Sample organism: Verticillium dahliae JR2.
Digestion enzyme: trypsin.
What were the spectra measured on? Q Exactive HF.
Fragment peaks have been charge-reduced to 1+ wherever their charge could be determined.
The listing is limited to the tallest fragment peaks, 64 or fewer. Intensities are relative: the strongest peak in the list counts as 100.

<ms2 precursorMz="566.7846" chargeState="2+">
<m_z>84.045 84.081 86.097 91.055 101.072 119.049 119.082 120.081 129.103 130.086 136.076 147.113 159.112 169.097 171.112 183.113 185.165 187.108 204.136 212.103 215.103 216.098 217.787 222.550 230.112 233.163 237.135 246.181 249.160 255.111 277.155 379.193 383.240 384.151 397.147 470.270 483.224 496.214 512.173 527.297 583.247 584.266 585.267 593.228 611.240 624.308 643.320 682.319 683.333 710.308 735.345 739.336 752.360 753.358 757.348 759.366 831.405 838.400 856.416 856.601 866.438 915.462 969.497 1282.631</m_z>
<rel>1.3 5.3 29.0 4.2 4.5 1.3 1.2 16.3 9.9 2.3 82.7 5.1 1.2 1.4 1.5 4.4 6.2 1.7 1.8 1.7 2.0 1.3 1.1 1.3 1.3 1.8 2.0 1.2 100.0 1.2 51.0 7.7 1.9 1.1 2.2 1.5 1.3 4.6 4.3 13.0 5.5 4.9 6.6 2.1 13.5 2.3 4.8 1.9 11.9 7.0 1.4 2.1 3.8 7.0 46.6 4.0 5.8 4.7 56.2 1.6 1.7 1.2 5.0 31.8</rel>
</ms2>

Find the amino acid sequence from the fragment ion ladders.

A precursor at m/z 566.7846 with charge 2+ means a neutral mass of 1131.555 Da.

Start at 19.018 (water plus a proton) and follow the y series from the C-terminus:
y1 147.113: +128.095 = K
y2 246.181: +99.068 = V
y3 383.240: +137.059 = H
y4 470.270: +87.030 = S
y5 527.297: +57.027 = G
y7 757.348: +230.051 = maybe D + D
y8 856.416: +99.068 = V
y9 969.497: +113.081 = L/I
Subtracting the last y ion from MH+: 163.06 = Y

Result: YLV[230.051 Da]GSHVK, incomplete where a mass is shown. Each L may be isoleucine.

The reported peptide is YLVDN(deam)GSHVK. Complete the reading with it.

230.051 Da is DN(deam), whose residues add up to 230.054.
Peptide mass: 1131.556 Da (calculated).

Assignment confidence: very strong
Peak assignments:
84.08 K-NH3 immonium
86.10 L/I immonium
129.10 y1-H2O
130.09 y1-NH3
136.08 Y immonium
147.11 y1
187.11 int(VD-CO)
215.10 int(VD)
237.14 int(HV)
246.18 y2
249.16 a2
277.16 b2
383.24 y3
397.15 int(N(deam)GSH)
470.27 y4
527.30 y5
624.31 y6-H2O
739.34 y7-H2O
757.35 y7
838.40 y8-H2O
856.42 y8
969.50 y9